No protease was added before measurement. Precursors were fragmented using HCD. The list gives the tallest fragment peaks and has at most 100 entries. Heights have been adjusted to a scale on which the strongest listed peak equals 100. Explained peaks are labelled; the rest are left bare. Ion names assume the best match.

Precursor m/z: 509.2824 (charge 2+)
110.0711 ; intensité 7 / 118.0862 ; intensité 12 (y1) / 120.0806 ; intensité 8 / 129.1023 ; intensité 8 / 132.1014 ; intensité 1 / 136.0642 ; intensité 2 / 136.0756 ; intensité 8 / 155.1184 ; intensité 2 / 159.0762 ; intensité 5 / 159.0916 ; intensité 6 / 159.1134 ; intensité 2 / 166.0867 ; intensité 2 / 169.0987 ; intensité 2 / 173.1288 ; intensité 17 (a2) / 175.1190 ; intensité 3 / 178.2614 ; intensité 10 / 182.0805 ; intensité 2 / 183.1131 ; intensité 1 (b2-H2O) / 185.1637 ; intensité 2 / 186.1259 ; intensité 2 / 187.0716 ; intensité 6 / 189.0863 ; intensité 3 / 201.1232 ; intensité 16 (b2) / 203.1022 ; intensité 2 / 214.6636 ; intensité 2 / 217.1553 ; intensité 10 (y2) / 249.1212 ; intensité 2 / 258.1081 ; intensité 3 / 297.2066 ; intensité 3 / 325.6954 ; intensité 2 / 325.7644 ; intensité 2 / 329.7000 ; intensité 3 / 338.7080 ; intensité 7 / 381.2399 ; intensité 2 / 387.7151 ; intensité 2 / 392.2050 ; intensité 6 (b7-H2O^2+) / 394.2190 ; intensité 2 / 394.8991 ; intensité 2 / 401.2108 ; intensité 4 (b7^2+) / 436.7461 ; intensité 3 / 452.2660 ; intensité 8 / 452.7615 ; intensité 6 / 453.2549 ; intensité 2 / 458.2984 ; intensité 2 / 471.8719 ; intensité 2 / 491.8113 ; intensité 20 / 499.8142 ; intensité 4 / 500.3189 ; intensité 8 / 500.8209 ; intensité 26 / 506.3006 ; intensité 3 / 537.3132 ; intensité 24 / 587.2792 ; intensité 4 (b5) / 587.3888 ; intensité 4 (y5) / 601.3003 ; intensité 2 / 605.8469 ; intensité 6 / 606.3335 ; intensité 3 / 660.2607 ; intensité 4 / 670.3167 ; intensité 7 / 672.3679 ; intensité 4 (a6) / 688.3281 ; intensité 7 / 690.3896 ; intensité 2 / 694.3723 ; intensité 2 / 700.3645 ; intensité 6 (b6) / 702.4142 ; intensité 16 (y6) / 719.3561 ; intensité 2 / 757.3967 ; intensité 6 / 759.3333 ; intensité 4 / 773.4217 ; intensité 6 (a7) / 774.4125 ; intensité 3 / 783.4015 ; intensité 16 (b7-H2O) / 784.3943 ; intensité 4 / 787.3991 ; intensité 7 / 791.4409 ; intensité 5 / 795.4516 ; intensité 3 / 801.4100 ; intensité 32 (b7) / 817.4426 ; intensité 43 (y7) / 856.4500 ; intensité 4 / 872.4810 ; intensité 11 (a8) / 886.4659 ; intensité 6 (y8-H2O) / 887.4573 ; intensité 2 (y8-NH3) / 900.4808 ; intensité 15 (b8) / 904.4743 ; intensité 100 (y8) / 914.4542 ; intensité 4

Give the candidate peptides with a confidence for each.
ISDDRLTVV
Confidence in the match: 99%

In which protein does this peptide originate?
Set1/Ash2 histone methyltransferase complex subunit ASH2 (ASH2L, Q9UBL3), residues 394 to 402.